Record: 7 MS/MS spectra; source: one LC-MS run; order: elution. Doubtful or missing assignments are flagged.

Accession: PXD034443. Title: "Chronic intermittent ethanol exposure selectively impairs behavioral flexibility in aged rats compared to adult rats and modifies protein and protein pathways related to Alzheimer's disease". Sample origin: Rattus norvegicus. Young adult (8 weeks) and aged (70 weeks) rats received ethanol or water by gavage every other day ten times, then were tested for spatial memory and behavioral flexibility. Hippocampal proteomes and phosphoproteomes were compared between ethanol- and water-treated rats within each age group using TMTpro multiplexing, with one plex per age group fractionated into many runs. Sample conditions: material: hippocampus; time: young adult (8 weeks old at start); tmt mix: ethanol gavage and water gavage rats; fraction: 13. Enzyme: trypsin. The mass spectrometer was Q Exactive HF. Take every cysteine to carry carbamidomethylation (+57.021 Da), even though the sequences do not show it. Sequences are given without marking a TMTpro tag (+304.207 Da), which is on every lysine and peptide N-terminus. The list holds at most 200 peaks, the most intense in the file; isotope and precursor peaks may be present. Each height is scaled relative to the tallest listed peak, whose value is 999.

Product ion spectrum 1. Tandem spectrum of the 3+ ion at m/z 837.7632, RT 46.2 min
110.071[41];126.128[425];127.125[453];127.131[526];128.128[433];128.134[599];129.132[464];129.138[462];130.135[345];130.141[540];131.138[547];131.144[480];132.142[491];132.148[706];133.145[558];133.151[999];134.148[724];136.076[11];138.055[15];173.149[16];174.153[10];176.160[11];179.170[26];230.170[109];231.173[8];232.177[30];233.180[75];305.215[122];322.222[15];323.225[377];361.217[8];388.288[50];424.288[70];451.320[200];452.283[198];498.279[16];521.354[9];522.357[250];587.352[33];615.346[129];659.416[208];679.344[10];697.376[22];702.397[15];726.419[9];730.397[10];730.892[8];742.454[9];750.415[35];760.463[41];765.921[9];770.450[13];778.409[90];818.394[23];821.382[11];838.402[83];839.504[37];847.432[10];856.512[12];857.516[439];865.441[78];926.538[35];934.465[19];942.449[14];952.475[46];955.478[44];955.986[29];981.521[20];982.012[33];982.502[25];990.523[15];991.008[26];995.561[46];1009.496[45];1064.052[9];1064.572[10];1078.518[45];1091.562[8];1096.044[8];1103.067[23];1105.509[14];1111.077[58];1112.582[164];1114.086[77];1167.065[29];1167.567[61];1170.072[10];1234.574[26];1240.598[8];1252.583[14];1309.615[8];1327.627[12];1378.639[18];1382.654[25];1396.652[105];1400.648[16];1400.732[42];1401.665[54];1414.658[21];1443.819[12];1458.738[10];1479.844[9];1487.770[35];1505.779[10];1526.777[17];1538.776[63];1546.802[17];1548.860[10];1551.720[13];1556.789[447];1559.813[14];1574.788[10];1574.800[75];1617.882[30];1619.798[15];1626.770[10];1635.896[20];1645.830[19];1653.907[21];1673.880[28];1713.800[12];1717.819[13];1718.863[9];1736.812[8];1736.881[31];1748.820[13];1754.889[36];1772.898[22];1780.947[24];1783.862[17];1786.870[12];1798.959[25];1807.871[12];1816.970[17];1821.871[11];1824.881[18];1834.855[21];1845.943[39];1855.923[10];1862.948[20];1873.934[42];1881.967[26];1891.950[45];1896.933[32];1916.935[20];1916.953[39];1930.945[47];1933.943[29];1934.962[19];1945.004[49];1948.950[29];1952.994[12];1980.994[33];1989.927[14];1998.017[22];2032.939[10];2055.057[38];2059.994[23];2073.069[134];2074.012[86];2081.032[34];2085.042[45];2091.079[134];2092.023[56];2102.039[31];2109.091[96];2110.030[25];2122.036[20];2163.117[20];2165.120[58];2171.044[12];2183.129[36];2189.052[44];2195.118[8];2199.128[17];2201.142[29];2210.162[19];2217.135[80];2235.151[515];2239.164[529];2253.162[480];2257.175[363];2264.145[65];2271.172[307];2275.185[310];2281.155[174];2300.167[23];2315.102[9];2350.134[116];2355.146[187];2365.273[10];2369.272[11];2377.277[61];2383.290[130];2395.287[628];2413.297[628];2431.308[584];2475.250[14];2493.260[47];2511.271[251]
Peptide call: no reliable match

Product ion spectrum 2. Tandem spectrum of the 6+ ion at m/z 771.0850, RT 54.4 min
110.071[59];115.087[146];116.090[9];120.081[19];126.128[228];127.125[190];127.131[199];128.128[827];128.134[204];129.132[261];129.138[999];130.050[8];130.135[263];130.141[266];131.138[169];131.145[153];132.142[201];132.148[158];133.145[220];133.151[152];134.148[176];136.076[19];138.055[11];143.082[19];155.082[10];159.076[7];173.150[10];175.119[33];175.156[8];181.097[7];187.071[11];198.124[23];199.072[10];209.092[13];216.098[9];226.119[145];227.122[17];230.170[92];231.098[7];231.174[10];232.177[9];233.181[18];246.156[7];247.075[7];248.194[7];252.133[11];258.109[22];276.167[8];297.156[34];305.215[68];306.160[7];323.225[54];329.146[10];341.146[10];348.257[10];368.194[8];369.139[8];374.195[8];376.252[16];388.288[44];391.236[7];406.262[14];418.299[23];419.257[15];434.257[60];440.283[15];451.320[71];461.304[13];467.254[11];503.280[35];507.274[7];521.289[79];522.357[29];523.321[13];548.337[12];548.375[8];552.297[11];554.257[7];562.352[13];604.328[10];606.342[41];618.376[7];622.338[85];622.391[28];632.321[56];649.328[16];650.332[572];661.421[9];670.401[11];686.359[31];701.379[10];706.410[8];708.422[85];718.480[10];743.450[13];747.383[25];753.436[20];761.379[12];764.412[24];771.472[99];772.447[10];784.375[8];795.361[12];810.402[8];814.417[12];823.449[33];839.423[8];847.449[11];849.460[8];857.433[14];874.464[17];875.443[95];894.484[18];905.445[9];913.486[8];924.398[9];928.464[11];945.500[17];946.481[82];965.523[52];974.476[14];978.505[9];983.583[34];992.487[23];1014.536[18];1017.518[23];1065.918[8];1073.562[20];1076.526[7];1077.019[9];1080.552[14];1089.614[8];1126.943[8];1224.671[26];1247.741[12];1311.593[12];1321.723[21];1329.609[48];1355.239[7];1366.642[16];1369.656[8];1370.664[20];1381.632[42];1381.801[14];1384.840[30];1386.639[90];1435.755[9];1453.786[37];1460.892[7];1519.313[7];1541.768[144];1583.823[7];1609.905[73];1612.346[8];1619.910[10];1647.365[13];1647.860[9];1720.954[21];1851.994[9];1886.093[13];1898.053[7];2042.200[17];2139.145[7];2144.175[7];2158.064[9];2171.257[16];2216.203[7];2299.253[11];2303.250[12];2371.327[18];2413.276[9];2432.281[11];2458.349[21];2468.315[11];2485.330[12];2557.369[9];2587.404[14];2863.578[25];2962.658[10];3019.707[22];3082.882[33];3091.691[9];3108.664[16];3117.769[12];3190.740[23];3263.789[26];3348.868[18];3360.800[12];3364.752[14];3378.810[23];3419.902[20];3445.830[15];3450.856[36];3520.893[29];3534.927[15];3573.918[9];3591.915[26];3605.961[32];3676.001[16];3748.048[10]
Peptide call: not identified

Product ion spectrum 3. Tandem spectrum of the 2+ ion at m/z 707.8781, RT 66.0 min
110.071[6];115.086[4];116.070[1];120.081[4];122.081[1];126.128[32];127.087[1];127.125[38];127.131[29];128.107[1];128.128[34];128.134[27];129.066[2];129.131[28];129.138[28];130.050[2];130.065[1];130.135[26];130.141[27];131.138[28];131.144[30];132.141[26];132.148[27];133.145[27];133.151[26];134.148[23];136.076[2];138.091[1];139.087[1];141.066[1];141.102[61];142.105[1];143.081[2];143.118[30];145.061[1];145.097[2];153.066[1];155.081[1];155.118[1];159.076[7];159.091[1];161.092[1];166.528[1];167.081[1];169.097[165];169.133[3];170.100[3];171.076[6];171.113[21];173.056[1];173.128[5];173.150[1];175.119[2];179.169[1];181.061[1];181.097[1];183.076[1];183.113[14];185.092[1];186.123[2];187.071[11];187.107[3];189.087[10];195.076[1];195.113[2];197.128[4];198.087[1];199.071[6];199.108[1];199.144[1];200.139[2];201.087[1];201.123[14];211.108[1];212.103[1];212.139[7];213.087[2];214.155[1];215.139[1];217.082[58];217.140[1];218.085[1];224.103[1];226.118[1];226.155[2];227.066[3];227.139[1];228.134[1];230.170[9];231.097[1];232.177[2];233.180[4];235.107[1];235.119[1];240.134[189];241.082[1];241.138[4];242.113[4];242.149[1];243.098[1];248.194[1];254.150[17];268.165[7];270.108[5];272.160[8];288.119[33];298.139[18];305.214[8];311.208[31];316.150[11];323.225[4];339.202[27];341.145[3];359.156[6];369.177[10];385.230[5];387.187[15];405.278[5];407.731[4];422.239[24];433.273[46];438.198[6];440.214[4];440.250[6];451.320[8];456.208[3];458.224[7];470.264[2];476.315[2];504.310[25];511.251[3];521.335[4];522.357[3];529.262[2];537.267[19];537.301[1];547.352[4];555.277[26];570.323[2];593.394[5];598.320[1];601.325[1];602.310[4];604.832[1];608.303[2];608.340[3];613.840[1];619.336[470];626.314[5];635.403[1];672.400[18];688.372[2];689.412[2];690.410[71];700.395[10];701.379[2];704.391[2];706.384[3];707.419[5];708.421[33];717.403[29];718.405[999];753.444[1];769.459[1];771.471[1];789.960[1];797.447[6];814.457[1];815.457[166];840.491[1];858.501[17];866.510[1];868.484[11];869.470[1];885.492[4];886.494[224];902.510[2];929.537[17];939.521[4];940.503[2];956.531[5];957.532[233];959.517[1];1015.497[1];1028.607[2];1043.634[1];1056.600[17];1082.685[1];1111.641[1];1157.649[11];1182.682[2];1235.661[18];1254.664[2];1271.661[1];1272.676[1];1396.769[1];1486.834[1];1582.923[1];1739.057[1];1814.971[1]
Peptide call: no peptide assigned

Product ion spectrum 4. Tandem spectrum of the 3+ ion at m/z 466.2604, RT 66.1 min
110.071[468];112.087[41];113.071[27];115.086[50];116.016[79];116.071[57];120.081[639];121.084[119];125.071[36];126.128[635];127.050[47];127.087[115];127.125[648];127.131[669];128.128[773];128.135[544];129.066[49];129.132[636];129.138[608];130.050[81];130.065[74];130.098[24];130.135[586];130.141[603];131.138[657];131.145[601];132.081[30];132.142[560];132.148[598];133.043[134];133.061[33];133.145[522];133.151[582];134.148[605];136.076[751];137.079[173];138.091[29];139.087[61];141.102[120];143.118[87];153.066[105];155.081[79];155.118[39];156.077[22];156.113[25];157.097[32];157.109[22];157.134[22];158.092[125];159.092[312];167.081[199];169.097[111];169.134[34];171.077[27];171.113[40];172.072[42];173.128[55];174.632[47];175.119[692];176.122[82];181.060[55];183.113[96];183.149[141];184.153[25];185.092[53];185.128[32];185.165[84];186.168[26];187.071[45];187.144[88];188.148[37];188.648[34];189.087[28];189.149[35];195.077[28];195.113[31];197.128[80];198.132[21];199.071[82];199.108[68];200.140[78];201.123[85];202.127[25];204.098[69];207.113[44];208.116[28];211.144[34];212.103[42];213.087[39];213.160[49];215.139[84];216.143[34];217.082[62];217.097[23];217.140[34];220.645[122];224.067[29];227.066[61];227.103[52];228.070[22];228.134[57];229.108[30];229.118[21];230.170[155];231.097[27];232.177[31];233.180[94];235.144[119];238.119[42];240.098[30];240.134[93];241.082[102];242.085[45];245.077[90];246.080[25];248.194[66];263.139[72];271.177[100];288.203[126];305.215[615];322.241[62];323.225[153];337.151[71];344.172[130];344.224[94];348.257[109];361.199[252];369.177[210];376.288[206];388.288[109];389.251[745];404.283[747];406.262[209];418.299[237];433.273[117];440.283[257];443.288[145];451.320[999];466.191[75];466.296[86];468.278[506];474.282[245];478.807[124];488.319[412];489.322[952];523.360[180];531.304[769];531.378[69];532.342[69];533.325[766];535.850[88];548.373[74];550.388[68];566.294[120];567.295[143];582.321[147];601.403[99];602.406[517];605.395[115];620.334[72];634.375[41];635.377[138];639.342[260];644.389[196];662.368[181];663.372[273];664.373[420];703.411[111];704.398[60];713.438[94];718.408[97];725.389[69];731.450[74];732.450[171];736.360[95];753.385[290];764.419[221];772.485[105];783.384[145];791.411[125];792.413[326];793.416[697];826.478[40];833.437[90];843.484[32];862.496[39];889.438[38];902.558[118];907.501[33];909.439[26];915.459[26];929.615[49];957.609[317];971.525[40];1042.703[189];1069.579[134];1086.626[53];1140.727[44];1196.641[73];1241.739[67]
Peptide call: YNGNLGLWR (prob. 99%)
Peak labels: Imm-R-NH3 (112.087), tag reporter (126.128), tag reporter (127.125), tag reporter (127.131), tag reporter (128.128), tag reporter (128.135), tag reporter (129.132), tag reporter (129.138), tag reporter (130.135), tag reporter (130.141), tag reporter (131.138), tag reporter (131.145), tag reporter (132.142), tag reporter (132.148), tag reporter (133.145), tag reporter (133.151), tag reporter (134.148), Imm-Y (136.076), Imm-Y isotope (137.079), y1-H2O (157.109), y1-NH3 (158.092), Imm-W (159.092), y1 (175.119), y1 isotope (176.122), tag ion (305.215), y2-NH3 (344.172), y2 (361.199), a1 (440.283), b1 (468.278), y3 (474.282), y4 (531.304), b2 (582.321), b3 (639.342), y5 (644.389), a4 (725.389), b4-NH3 (736.360), b4 (753.385)

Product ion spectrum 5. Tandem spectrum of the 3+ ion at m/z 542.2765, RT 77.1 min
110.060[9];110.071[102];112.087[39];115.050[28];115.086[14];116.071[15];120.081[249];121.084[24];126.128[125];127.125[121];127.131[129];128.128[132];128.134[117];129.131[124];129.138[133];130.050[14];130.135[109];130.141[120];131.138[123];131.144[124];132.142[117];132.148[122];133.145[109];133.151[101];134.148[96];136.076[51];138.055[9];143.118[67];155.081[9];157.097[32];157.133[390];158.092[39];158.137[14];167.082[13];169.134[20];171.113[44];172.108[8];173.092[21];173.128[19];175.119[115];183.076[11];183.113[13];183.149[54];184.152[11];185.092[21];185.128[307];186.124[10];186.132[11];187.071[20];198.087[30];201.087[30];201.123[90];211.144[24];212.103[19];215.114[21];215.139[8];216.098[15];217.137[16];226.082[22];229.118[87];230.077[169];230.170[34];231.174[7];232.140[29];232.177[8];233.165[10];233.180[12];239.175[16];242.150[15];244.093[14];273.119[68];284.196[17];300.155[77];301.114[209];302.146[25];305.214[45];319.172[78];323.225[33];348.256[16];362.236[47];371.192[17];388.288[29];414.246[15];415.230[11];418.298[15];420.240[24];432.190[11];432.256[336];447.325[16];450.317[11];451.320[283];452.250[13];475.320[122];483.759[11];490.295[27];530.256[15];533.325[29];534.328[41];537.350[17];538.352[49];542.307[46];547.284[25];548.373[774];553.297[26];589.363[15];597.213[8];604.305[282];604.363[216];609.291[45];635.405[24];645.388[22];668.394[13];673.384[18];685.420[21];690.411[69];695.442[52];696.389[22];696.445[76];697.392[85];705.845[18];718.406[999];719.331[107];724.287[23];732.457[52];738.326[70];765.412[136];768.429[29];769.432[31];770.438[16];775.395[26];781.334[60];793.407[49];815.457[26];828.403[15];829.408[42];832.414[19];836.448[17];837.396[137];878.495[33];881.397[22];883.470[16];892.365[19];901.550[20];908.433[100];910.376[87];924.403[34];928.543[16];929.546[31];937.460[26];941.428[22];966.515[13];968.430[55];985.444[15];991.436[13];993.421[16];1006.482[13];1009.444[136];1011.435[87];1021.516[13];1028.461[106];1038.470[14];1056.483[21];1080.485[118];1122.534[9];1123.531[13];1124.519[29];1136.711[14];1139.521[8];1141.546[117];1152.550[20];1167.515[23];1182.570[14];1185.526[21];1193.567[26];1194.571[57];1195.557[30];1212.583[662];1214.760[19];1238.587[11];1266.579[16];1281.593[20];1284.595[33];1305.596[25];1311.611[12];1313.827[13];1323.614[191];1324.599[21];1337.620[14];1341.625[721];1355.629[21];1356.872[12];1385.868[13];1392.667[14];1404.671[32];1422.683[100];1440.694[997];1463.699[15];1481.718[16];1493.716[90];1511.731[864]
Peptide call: unidentified
Seems to contain ions of: GLENPLFPK [z=3] - y1 (451.320), b2 (475.320), y2 (548.373), b3 (604.363), y3 (695.442), b4 (718.406), b5 (815.457), b6 (928.543)

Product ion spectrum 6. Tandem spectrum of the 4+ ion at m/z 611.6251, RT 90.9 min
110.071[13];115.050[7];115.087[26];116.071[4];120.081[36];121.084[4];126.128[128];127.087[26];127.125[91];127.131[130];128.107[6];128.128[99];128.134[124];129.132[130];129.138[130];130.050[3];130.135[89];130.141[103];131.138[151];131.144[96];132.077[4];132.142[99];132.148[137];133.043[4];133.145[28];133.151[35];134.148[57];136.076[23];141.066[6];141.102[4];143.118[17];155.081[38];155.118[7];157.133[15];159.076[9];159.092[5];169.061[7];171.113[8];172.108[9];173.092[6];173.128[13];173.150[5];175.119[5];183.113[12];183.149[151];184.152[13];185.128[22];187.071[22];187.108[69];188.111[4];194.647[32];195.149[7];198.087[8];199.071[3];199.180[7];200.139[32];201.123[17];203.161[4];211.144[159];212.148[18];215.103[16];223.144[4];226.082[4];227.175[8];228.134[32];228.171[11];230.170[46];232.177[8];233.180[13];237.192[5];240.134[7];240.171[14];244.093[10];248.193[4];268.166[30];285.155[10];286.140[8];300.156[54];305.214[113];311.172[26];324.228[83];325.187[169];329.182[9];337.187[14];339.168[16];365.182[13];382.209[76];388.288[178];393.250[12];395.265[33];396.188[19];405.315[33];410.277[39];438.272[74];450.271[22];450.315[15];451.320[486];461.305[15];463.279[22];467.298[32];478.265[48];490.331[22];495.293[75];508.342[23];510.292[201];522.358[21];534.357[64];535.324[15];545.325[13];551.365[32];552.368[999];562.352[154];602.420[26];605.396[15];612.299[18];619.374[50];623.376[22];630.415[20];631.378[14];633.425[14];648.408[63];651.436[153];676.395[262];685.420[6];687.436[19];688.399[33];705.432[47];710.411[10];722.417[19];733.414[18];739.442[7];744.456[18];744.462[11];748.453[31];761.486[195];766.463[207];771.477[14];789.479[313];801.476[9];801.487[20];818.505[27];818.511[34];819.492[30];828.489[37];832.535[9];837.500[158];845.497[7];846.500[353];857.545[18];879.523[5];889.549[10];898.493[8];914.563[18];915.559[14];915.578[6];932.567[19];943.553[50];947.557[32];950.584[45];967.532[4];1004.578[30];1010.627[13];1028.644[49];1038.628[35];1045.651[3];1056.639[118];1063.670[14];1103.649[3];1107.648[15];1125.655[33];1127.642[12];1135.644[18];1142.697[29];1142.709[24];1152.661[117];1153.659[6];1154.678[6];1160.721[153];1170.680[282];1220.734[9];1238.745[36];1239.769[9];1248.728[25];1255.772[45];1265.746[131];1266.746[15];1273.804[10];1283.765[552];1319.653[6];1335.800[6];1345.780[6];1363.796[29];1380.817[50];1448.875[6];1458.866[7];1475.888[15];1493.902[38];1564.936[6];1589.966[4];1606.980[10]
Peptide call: SNVPKVM(+15.99)ILITDGK (prob. 70%)
Peak labels: tag reporter (126.128), tag reporter (127.125), tag reporter (127.131), tag reporter (128.128), tag reporter (128.134), tag reporter (129.132), tag reporter (129.138), tag reporter (130.135), tag reporter (130.141), tag reporter (131.138), tag reporter (131.144), tag reporter (132.142), tag reporter (132.148), tag reporter (133.145), tag reporter (133.151), tag reporter (134.148), tag ion (305.214), y1 (451.320), y2-H2O (490.331), y2 (508.342), y5-H2O (819.492), y5 (837.500), y6-H2O (932.567), y6 (950.584), y7-H2O (1045.651), y7 (1063.670), b7-NH3 (1363.796), b7 (1380.817), b8-H2O (1475.888), b8 (1493.902), b9-NH3 (1589.966), b9 (1606.980)

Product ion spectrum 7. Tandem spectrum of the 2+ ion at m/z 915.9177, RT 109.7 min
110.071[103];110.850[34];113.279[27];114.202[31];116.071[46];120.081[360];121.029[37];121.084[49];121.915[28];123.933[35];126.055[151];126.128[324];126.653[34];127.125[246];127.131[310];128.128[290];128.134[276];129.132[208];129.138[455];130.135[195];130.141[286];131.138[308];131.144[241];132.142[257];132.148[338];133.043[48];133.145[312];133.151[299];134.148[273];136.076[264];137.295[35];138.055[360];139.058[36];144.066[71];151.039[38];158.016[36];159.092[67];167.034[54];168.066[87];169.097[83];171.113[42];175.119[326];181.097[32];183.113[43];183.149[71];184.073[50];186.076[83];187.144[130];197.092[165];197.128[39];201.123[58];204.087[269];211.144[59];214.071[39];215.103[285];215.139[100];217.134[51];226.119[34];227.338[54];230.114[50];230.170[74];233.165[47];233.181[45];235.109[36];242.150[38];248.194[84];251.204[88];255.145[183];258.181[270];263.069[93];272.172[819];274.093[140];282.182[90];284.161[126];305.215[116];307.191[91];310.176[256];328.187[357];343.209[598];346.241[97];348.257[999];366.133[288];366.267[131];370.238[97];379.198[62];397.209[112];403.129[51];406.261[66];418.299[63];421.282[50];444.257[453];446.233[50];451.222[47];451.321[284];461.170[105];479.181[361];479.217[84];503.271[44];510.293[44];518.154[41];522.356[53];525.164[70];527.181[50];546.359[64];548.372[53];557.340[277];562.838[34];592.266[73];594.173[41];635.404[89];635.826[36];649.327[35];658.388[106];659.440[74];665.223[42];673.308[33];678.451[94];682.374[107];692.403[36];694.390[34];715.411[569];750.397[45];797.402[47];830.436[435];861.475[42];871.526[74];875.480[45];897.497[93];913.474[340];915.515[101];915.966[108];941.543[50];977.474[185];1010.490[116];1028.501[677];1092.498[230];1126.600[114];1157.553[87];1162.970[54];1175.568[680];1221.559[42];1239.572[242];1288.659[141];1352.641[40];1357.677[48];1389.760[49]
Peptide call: no confident match